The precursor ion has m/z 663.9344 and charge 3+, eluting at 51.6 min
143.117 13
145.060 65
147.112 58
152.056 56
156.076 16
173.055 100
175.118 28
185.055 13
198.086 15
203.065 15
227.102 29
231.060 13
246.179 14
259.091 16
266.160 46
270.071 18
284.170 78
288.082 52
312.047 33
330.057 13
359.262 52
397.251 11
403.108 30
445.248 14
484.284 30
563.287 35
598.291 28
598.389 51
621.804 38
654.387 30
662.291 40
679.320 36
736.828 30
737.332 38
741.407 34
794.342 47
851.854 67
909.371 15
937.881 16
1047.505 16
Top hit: DGDDDDDDRDSDGLSIHK - 0.99
Modifications: none
Theoretical neutral mass: 1988.7832 Da
Intensity explained: 63%
Peak assignments:
143.117 13 ?
145.060 65 a(2)
147.112 58 y(1)
152.056 56 ?
156.076 16 ?
173.055 100 b(2)
175.118 28 ?
185.055 13 internal DS-H2O
198.086 15 ?
203.065 15 internal DS
227.102 29 ?
231.060 13 internal DD
246.179 14 ?
259.091 16 ?
266.160 46 y(2)-H2O
270.071 18 b(3)-H2O
284.170 78 y(2)
288.082 52 b(3)
312.047 33 ?
330.057 13 ?
359.262 52 ?
397.251 11 y(3)
403.108 30 b(4)
445.248 14 ?
484.284 30 y(4)
563.287 35 ?
598.291 28 ?
598.389 51 ?
621.804 38 y(11)++
654.387 30 y(6)
662.291 40 ?
679.320 36 y(12)++
736.828 30 y(13)++
737.332 38 y(13)++ M+1
741.407 34 ?
794.342 47 y(14)++
851.854 67 y(15)++
909.371 15 y(16)++
937.881 16 y(17)++
1047.505 16 ?

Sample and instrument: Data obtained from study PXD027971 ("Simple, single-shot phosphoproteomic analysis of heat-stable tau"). The study's record names Macaca mulatta and Rattus norvegicus. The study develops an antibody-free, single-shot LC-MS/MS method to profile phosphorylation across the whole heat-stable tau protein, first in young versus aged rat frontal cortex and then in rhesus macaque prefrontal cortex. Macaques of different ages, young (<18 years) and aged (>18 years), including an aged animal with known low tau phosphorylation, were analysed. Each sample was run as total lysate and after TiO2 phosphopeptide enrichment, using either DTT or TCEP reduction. Experimental condition: material: dorsolateral prefrontal cortex; time: 19.5 years of age; age group: aged, low tau phosphorylation; extract: heat-stable fraction, TiO2 phosphopeptide enrichment. Proteolysis: trypsin. Analysis was carried out on Q Exactive.